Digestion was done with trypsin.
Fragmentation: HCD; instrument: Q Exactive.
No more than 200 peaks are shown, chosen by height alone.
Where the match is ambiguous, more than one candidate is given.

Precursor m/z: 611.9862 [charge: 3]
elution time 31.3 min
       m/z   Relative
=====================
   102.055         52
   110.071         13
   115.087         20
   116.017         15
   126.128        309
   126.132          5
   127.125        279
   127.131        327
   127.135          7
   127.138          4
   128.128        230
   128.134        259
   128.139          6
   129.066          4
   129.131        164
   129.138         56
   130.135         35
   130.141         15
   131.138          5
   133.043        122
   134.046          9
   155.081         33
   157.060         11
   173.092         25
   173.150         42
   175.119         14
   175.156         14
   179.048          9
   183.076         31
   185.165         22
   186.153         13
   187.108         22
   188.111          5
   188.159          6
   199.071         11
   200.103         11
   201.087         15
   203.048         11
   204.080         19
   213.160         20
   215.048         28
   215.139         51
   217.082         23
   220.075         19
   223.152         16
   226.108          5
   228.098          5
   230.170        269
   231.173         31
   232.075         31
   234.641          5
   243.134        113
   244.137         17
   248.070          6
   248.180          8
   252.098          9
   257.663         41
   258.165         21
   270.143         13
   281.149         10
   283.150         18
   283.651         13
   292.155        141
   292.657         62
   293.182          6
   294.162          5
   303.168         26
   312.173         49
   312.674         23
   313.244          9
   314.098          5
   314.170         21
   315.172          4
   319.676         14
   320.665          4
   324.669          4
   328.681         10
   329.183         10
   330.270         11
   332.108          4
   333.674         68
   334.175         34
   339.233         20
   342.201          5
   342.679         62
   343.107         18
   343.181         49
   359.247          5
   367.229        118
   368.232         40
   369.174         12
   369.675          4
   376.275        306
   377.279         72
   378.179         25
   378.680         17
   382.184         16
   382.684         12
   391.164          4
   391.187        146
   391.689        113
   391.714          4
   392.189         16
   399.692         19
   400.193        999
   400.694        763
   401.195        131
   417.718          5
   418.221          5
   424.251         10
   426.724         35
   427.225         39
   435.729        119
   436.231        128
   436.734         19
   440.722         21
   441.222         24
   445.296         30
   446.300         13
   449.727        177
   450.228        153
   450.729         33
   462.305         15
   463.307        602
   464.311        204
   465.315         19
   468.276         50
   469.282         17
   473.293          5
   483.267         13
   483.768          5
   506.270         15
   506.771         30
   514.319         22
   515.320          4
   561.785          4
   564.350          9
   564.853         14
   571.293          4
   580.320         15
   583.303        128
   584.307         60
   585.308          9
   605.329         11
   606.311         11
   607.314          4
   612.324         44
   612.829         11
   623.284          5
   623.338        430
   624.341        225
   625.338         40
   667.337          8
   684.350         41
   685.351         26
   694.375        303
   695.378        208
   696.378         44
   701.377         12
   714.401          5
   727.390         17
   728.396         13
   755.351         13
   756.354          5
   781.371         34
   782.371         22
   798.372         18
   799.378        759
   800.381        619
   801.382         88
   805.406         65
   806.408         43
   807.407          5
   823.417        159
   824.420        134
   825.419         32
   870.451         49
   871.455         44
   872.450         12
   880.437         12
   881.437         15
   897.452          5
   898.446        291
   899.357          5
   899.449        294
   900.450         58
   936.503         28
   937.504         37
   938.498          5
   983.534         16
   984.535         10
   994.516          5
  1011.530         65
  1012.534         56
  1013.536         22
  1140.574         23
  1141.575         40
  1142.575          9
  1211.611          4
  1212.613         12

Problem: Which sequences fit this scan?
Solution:
1) [TMT6plex]-HTDTDVLEAC[Carbamidomethyl]SK[TMT6plex]: 0.99

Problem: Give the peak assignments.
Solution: 400.193 -> b5++, 400.694 -> b5++ isotope, 799.378 -> b5, 800.381 -> b5 isotope, 463.307 -> y2, 623.338 -> y3, 127.131 -> tag reporter, 126.128 -> tag reporter, 376.275 -> y1, 694.375 -> y4, 899.449 -> b6 isotope, 898.446 -> b6, 127.125 -> tag reporter, 230.170 -> whole tag, 128.134 -> tag reporter, 128.128 -> tag reporter, 624.341 -> y3 isotope, 695.378 -> y4 isotope, 464.311 -> y2 isotope, 449.727 -> b6++, 129.131 -> tag reporter, 823.417 -> y5, 450.228 -> b6++ isotope, 391.187 -> b5-H2O++, 292.155 -> b3++, 824.420 -> y5 isotope, 401.195 -> b5++ 2nd isotope, 583.303 -> b3, 133.043 -> C(cam) immonium, 367.229 -> b1, 243.134 -> internal LE, 391.689 -> b5-H2O++ isotope, 801.382 -> b5 2nd isotope, 377.279 -> y1 isotope, 333.674 -> b4-H2O++, 805.406 -> y5-H2O, 1011.530 -> b7, 342.679 -> b4++, 292.657 -> b3++ isotope, 584.307 -> b3 isotope, 900.450 -> b6 2nd isotope, 129.138 -> tag reporter, 1012.534 -> b7 isotope, 102.055 -> E immonium, 215.139 -> internal LE-CO, 468.276 -> b2, 343.181 -> b4++ isotope, 870.451 -> a6, 312.173 -> y3++, 871.455 -> a6 isotope, 696.378 -> y4 2nd isotope, 806.408 -> y5-H2O isotope, 684.350 -> b4, 368.232 -> b1 isotope, 130.135 -> tag reporter, 781.371 -> b5-H2O, 334.175 -> b4-H2O++ isotope, 450.729 -> b6++ 2nd isotope, 825.419 -> y5 2nd isotope, 183.076 -> internal EA-H2O, 231.173 -> whole tag isotope, 232.075 -> internal AC[Carbamidomethyl], 445.296 -> y2-H2O, 936.503 -> y6, 685.351 -> b4 isotope, 303.168 -> y3-H2O++, 173.092 -> internal EA-CO, 312.674 -> y3++ isotope, 1140.574 -> b8, 217.082 -> internal TD, 1013.536 -> b7 2nd isotope, 782.371 -> b5-H2O isotope, 185.165 -> internal VL-CO, 314.170 -> internal LEA, 440.722 -> b6-H2O++, 339.233 -> a1, 213.160 -> internal VL, 204.080 -> internal AC[Carbamidomethyl]-CO, 220.075 -> internal C[Carbamidomethyl]S-CO, 465.315 -> y2 2nd isotope, 283.150 -> b3-H2O++, 469.282 -> b2 isotope, 244.137 -> internal LE isotope, 392.189 -> b5-H2O++ 2nd isotope, 983.534 -> a7, 223.152 -> y2-H2O++, 506.270 -> b7++, 130.141 -> tag reporter, 201.087 -> internal EA, 110.071 -> H immonium, 446.300 -> y2-H2O isotope, 283.651 -> b3-H2O++ isotope, 880.437 -> b6-H2O, 605.329 -> y3-H2O, 199.071 -> internal TD-H2O, 606.311 -> b9++, 984.535 -> a7 isotope, 585.308 -> b3 2nd isotope, 134.046 -> C(cam) immonium isotope, 127.135 -> tag reporter, 128.139 -> tag reporter, 248.070 -> internal C[Carbamidomethyl]S, 131.138 -> tag reporter, 126.132 -> tag reporter, 359.247 -> y1-NH3, 314.098 -> internal DTD-H2O, 807.407 -> y5-H2O 2nd isotope, 234.641 -> b2++, 342.201 -> internal VLE, 127.138 -> tag reporter, 332.108 -> internal DTD, 315.172 -> internal LEA isotope, 1211.611 -> b9, 561.785 -> b8-H2O++

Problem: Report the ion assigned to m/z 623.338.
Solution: m/z 623.338 is due to y3, that is, the last 3 residues (CSK), charge 1+.

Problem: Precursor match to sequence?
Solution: We calculate m/z 611.9854, so the error is +1.3 ppm.

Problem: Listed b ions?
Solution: b1, b2, b3, b4, b5, b6, b7, b8 and b9.